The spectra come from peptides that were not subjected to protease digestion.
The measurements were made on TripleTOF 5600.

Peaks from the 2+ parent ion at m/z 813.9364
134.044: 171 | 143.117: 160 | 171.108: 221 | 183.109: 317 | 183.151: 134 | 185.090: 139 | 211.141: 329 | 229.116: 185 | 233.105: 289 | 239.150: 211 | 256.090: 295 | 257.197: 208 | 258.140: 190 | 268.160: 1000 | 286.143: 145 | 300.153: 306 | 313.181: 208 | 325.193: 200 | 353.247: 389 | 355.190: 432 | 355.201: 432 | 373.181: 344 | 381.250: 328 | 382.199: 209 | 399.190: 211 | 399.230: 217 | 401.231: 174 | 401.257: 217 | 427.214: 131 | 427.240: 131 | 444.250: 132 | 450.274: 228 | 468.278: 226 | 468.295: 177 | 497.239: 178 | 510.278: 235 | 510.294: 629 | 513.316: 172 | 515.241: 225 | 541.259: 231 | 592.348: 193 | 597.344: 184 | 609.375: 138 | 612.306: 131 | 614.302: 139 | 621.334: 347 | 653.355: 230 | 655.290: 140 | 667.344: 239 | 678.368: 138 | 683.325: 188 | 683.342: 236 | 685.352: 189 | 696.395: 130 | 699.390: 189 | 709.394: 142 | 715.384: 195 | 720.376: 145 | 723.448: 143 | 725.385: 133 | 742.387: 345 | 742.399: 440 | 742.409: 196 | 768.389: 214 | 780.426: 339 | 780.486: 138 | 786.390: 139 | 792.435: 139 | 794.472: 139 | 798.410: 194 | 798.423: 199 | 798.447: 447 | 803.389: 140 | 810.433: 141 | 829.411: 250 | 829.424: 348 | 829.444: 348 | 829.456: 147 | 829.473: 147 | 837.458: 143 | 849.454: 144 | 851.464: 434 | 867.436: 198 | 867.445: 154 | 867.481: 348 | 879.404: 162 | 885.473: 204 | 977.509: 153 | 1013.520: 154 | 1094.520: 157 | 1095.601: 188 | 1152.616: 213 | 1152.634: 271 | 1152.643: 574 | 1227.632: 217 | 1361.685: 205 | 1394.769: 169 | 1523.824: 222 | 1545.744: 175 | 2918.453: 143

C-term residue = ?
Aspartate, i.e. D.

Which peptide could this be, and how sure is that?
VGESVAAALSPLGIEVD (0.99)

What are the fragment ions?
798.447 (b9), 742.399 (y7), 829.424 (y8), 780.426 (b9-H2O), 1152.634 (b13), 667.344 (b8-H2O), 885.473 (b10), 258.140 (a3), 685.352 (b8), 1095.601 (b12), 134.044 (y1), 1394.769 (b15), 867.445 (b10-H2O), 286.143 (b3)